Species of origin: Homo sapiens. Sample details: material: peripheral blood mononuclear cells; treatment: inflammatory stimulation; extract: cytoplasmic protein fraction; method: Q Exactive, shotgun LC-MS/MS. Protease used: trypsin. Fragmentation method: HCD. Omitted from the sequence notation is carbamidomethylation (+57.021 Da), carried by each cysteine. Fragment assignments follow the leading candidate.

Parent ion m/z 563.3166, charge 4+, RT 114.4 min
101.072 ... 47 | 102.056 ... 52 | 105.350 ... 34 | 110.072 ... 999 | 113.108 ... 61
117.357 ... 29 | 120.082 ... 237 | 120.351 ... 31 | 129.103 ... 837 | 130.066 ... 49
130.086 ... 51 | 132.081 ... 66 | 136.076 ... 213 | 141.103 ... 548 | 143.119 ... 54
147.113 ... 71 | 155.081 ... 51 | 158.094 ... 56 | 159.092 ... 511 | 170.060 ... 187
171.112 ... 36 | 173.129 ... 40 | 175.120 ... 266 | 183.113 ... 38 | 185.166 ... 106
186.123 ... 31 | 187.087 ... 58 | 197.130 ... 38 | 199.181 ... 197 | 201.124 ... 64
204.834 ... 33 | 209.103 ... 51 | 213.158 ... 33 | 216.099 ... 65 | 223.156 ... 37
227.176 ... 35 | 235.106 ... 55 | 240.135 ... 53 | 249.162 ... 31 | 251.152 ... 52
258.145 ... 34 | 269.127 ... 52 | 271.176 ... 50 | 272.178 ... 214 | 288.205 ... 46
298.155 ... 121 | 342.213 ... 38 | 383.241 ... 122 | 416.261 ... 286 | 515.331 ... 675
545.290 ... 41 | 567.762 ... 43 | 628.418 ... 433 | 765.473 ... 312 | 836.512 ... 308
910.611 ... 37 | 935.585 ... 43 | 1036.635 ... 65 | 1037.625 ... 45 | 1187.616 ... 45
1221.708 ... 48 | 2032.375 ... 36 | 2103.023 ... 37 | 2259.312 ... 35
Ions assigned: E immonium 102.056 | H immonium 110.072 | internal-VA-CO 143.119 | y1-NH3 158.094 | W immonium 159.092 | internal-VA 171.112 | internal-TV-CO 173.129 | y1 175.120 | internal-TV-H2O 183.113 | internal-TV 201.124 | internal-AH 209.103 | internal-NT 216.099 | internal-HL-CO 223.156 | internal-EK-H2O 240.135 | internal-HL 251.152 | internal-EK 258.145 | y2-NH3 271.176 | a2 272.178 | y2 288.205 | y3-NH3 342.213 | y7++ 383.241 | y4 416.261 | y5 515.331 | y6 628.418 | y7 765.473 | y8 836.512 | y9 935.585 | y10 1036.635 | y12 1221.708
Potential peptides:
1. IWKNTEKENATVAHLVGALR (very strong)
Elemental formula: C100H164N30O29
Calculated mass: 2249.2280 Da
Bond coverage: 10 of 19
Source protein: FAS-associated death domain protein (FADD, Q13158)
Species: Homo sapiens